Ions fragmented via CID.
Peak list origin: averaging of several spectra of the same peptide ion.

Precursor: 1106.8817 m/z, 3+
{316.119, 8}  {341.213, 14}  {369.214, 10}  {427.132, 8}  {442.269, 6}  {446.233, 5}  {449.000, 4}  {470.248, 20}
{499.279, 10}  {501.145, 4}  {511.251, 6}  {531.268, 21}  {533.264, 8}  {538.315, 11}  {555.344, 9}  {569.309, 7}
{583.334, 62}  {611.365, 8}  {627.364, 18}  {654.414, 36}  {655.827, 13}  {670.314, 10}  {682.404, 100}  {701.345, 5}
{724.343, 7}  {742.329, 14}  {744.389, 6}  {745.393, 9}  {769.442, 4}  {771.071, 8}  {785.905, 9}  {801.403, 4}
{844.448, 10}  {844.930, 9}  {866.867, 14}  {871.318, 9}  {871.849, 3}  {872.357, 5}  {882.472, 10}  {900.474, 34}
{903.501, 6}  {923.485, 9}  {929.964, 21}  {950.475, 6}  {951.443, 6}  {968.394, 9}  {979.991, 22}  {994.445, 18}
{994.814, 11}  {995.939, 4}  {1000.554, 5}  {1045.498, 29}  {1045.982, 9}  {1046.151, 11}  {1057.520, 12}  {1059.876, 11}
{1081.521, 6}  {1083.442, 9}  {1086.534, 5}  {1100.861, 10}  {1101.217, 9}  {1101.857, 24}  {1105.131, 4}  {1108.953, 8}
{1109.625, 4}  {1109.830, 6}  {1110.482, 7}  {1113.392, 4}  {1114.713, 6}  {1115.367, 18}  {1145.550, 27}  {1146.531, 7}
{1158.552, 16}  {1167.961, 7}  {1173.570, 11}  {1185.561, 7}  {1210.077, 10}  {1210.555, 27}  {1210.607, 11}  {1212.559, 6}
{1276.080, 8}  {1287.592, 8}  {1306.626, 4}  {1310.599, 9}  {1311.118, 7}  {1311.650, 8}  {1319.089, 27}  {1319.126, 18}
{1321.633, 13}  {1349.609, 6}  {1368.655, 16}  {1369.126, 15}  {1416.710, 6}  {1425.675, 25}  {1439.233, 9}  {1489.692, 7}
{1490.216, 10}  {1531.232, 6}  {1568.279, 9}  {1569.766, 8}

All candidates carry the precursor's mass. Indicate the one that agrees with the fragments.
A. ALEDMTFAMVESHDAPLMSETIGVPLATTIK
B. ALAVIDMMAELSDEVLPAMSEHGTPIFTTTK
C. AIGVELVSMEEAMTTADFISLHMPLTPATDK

It is C, AIGVELVSMEEAMTTADFISLHMPLTPATDK. Matched b and y ions per candidate: 1 for A, 6 for B and 20 for C.

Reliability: 99%
Assigned peaks:
682.404 b7
583.334 b6
654.414 a7
900.474 b9
1045.498 y19++
1145.550 y21++
979.991 y18++
531.268 y5
470.248 b5
1319.126 y24++
1158.552 b11
1368.655 y25++
341.213 b4
655.827 y12++
1173.570 b22++
882.472 b9-H2O
1490.216 y27++ 13C
1100.861 precursor-H2O+++
1210.077 y22++
1101.217 precursor-NH3+++
1045.982 y19++ 13C
745.393 y7
555.344 a6
1310.599 y24-NH3++
785.905 y14++
1287.592 b24++
1489.692 y27++
1311.118 y24-NH3++ 13C
769.442 b8